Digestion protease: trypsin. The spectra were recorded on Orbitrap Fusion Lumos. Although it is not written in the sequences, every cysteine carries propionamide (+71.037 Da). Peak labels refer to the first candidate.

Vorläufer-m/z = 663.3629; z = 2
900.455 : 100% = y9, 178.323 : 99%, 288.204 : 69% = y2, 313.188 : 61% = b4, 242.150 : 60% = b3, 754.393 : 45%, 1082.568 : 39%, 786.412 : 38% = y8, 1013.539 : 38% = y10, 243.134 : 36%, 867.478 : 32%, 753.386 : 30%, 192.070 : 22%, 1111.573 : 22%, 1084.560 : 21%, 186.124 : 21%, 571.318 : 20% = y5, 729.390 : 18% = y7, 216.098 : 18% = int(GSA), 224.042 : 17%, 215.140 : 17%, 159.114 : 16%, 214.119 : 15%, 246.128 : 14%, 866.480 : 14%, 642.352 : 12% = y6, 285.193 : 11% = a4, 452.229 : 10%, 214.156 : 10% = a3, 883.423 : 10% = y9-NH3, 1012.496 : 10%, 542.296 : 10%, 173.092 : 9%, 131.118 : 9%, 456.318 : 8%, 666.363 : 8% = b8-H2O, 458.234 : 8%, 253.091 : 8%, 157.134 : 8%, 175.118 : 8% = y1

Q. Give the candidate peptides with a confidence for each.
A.
- AGIAINGSAPADIR 99%

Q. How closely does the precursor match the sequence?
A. The theoretical m/z is 663.3622, which gives an error of +1.0 ppm.

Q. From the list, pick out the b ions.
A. b3 and b4.

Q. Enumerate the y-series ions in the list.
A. y1, y2, y5, y6, y7, y8, y9 and y10.